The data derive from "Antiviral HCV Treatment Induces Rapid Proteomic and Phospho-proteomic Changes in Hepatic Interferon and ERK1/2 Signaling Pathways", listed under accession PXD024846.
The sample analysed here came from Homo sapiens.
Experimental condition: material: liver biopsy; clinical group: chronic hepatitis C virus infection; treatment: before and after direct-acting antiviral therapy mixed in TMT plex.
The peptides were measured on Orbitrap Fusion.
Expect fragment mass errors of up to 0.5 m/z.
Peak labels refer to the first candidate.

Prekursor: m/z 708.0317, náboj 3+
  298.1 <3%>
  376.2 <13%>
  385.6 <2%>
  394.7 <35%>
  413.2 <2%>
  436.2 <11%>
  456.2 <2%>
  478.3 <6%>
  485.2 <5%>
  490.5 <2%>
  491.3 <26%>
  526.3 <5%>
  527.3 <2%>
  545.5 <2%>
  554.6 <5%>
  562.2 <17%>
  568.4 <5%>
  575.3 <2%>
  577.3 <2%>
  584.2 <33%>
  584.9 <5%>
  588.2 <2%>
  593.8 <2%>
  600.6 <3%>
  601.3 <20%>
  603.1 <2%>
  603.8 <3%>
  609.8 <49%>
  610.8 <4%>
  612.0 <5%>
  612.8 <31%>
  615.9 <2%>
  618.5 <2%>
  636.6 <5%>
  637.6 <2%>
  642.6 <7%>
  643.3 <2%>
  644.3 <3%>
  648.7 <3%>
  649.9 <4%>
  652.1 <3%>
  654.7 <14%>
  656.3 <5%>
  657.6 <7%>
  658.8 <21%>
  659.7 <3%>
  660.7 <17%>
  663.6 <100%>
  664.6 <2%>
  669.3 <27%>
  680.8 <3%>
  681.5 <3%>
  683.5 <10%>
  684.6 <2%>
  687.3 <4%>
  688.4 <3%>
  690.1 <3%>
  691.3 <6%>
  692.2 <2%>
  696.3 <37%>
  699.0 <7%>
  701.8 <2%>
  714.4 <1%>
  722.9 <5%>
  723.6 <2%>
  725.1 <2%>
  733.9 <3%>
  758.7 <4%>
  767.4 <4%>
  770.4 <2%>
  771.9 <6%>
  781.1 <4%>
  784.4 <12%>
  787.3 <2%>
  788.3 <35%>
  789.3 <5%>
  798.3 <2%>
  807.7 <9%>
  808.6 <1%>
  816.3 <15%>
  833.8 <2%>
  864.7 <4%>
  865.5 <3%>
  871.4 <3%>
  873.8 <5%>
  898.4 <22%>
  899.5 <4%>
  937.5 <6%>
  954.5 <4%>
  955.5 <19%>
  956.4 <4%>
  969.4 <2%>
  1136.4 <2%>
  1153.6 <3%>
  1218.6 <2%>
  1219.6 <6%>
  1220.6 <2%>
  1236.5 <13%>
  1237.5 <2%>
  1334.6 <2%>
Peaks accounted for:
376.2 → y1 +K[TMT6plex]
491.3 → y2 +D
562.2 → y3 +A
691.3 → y4 +E
788.3 → y5 +P
394.7 → y5^2
969.4 → y6 +T[Phospho]
485.2 → y6^2
584.2 → y8^2 +PT
612.8 → y9^2 +G
733.9 → y12^2 +GAN
833.8 → y14^2 +AE
456.2 → b2 +[TMT6plex]-II
784.4 → b6
898.4 → b7 +N
955.5 → b8 +G
478.3 → b8^2
1153.6 → b10 +PT
1334.6 → b11 +T[Phospho]
816.3 → b14^2 +PEA
873.8 → b15^2 +D
871.4 → y6-H3PO4
436.2 → y6-H3PO4^2
660.7 → y10-H2O^2
696.3 → y11-H2O^2
937.5 → b8-H2O
1236.5 → b11-H3PO4
658.8 → b11-H2O^2
692.2 → y4 isotope
789.3 → y5 isotope
899.5 → b7 isotope
956.4 → b8 isotope
1237.5 → b11-H3PO4 isotope
Candidate sequences:
#1 [TMT6plex]-IIAEGANGPTT[Phospho]PEADK[TMT6plex]: 99%
PTMs: a TMT 6/10/11-plex tag on the N-terminus, phosphorylation on T11 and a TMT 6/10/11-plex tag on K16; Calculated mass: 2121.0761 Da; Mass error: -1.3 ppm; Cleavages seen: 11 of 15; Order not fixed by the main ion series: I1-I2, A3-E4, G5-A6, P9-T10